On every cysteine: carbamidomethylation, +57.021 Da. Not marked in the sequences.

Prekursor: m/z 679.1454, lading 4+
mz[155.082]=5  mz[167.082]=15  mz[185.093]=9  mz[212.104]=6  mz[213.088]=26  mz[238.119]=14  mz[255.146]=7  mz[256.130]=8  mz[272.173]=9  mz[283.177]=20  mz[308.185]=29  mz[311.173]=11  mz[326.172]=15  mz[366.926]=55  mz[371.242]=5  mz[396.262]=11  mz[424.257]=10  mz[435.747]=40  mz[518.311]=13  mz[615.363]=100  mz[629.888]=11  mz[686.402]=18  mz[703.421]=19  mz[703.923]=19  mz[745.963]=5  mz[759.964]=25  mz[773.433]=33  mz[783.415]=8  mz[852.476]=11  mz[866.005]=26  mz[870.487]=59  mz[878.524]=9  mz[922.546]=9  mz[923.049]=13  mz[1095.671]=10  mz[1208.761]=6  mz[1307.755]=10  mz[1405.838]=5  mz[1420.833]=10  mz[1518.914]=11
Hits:
1. GPGVLGIQRPGLLFLPDLPSAPFVPR 0.99
PTMs: none; Calculated mass: 2712.5479 Da; Mass error: +1.7 ppm; Share of listed intensity explained: 86%; Bonds covered: 16 of 25; Protein: Aspartate beta-hydroxylase domain-containing protein 1 (ASPHD1, Q5U4P2); Residues: 178-203; Organism: Homo sapiens; Neutral mass: 2712.552 Da
Marked peaks: b2 155.082; internal PS-18 167.082; internal PS 185.093; b3 212.104; internal PD 213.088; internal PSA-18 238.119; y2-17 255.146; internal PSA 256.130; y2 272.173; a4 283.177; y5^2 308.185; b4 311.173; internal LPD 326.172; y3 371.242; a5 396.262; b5 424.257; y8^2 435.747; y4 518.311; y5 615.363; b13^2 629.888; y6 686.402; b14^2 703.421; b14^2+i 703.923; b15^2 759.964; y7 773.433; y8-18 852.476; b17^2 866.005; y8 870.487; b9 878.524; b18^2 922.546; b18^2+i 923.049; b14 1405.838; b15 1518.914

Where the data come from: The specimen is from Homo sapiens. Cleavage enzyme: trypsin. Ions fragmented via HCD.